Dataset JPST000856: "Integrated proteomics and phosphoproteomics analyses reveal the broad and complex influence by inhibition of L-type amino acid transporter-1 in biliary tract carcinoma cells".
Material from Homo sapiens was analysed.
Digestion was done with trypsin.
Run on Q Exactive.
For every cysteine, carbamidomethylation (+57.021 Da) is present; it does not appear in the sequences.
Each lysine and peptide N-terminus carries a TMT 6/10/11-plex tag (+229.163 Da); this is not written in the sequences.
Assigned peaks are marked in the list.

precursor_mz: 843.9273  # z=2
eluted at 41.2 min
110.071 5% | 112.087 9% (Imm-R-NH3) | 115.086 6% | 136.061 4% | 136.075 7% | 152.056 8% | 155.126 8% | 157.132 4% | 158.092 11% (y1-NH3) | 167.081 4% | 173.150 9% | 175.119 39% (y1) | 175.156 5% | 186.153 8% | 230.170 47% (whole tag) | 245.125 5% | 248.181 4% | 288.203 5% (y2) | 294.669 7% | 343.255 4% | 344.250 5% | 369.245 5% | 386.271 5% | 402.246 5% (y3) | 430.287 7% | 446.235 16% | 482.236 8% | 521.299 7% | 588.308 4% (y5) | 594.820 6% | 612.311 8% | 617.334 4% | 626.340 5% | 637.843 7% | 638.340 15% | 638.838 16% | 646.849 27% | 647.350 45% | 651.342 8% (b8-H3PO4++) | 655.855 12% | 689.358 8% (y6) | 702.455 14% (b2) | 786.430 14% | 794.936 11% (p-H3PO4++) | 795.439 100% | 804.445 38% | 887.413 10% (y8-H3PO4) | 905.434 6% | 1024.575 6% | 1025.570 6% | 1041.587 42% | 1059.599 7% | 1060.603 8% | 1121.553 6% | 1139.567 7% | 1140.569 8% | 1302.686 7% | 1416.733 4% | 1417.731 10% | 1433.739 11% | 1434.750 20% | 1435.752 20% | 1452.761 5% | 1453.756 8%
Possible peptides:
  KDS[+79.9663]ETGENIR	0.90
Modifications: phosphorylation on S3; Chemical formula: C61[13C]8H118N17[15N]2O27P; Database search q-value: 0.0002; Protein match: Stress-70 protein, mitochondrial (HSPA9, P38646); Species: Homo sapiens; Measured neutral mass: 1685.840 Da